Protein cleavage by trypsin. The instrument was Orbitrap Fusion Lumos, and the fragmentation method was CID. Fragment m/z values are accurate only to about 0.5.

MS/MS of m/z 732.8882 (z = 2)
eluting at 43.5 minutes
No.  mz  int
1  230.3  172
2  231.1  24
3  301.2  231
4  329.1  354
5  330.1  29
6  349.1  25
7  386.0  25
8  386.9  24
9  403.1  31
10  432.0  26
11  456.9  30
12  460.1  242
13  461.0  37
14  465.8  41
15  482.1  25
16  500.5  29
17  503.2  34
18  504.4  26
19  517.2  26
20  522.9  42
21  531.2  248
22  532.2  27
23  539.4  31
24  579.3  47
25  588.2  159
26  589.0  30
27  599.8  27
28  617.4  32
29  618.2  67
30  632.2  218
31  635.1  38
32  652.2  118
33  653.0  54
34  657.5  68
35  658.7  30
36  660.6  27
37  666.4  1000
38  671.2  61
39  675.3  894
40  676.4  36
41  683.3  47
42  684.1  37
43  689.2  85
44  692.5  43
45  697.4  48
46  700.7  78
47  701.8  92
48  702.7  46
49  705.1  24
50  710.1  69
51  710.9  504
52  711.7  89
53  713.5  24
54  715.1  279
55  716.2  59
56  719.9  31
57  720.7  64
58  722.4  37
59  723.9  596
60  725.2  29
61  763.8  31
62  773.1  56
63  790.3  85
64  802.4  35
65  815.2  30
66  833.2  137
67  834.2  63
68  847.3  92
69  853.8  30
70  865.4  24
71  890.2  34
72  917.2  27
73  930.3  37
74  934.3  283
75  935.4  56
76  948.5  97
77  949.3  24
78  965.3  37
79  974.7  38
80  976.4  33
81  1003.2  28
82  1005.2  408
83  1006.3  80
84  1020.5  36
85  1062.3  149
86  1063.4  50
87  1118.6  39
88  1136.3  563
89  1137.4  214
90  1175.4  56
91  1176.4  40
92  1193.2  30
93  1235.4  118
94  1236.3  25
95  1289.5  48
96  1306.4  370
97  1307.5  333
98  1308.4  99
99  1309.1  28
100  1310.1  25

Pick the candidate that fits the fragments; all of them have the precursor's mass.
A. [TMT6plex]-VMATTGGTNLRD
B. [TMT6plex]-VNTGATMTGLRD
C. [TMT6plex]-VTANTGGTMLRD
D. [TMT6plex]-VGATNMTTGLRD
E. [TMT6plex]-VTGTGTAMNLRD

[TMT6plex]-VMATTGGTNLRD, candidate A.

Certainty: 98%
Annotation: 403.1 y3 +LRD | 517.2 y4 +N | 618.2 y5 +T | 675.3 y6 +G | 833.2 y8 +TG | 934.3 y9 +T | 1005.2 y10 +A | 1136.3 y11 +M | 329.1 b1 +[TMT6plex]-V | 460.1 b2 +M | 531.2 b3 +A | 632.2 b4 +T | 790.3 b6 +TG | 847.3 b7 +G | 948.5 b8 +T | 1062.3 b9 +N | 1175.4 b10 +L | 666.4 b11^2+ +R | 815.2 y8-18 | 917.2 y9-17 | 930.3 b8-18 | 301.2 a1 | 723.9 parent-18^2+ | 461.0 b2 M+1 | 532.2 b3 M+1 | 676.4 y6 M+1 | 834.2 y8 M+1 | 935.4 y9 M+1 | 949.3 b8 M+1 | 1006.3 y10 M+1 | 1063.4 b9 M+1 | 1137.4 y11 M+1 | 1176.4 b10 M+1